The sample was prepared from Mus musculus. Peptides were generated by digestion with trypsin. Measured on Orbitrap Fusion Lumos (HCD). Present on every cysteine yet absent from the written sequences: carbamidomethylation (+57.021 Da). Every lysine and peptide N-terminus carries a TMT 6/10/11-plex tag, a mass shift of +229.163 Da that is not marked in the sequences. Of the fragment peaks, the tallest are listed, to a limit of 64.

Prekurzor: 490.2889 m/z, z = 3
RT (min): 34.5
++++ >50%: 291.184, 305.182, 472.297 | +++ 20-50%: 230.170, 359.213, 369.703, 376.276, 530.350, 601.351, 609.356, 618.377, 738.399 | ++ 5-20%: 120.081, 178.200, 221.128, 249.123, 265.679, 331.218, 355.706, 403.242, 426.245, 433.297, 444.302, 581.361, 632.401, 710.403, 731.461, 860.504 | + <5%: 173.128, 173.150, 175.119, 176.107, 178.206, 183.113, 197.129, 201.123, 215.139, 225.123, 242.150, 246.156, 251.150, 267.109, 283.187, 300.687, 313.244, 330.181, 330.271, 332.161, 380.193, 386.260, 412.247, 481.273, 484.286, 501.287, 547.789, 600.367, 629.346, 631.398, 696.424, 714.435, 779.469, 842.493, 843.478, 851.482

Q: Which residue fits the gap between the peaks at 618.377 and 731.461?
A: The separation is 113.084, consistent with leucine or isoleucine (L/I) at residue mass 113.084.

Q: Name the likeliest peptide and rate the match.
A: EIHELQNK
Confidence: almost certain, 99%

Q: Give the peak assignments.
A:
b2 472.297
b3 2+ 305.182
cleaved tag 230.170
b3 609.356
b4 2+ 369.703
b1 359.213
y3 618.377
y1 376.276
y3-NH3 601.351
b4 738.399
a2 444.302
y4 731.461
a3 581.361
b5 2+ 426.245
y5 860.504
a1 331.218
a4 710.403
y3-H2O 600.367
b5 851.482
y4-NH3 714.435
y5-H2O 842.493
internal IHE 380.193
y5-NH3 843.478
internal HE 267.109
parent-H2O 3+ 484.286
internal LQ 242.150
internal IH 251.150
b6-H2O 2+ 481.273